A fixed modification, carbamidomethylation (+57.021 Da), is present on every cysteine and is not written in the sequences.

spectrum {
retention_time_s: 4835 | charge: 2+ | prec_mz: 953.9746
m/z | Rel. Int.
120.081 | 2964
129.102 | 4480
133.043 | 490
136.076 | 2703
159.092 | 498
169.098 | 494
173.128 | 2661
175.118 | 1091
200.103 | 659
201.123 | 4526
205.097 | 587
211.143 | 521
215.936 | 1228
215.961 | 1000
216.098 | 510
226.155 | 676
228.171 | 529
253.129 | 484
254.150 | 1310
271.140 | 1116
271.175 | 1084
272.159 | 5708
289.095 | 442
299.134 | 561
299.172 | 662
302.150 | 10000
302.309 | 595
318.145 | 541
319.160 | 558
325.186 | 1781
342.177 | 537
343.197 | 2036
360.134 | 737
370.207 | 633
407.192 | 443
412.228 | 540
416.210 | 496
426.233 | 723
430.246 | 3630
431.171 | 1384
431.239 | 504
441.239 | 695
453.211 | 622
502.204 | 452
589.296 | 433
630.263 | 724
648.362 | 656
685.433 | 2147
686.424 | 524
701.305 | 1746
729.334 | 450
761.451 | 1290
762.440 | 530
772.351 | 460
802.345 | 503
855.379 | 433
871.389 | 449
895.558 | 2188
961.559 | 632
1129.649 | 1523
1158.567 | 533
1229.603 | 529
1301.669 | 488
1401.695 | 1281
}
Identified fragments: y(1) 205.097 | y(2) 302.150 | y(3) 430.246 | y(11) 1158.567 | y(12) 1229.603 | y(14) 1401.695 | b(2) 201.123 | b(3) 272.159 | b(4) 343.197 | b(3)-H2O 254.150 | b(4)-H2O 325.186 | b(6)-H2O 589.296 | a(2) 173.128 | int(QA) 200.103 | int(KP) 226.155 | int(VK) 228.171 | int(QAA) 271.140 | int(CQ) 289.095 | int(GAAV) 299.172 | int(ACQ) 360.134 | int(AAYT) 407.192 | int(AACQ) 431.171 | immonium C(cam) 133.043 | immonium Y 136.076 | immonium W 159.092
Likeliest peptide: SLAAYTAACQAAGAAVKPW (near certain)
Share of listed intensity explained: 56%
Bond coverage: 9 of 18
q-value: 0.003
Neutral mass: 1905.935 Da
Cleavage: one end was not made by the enzyme
Residues whose order the peaks leave open: S1-L2, T6-A7, C9-V16

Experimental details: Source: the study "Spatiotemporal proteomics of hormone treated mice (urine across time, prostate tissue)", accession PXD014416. In terms of species, the sample is from Mus musculus. The sample: material: prostate; treatment: untreated; time: 8 weeks. Proteins were subjected to digestion with trypsin. Instrument: Q Exactive (fragmentation by HCD).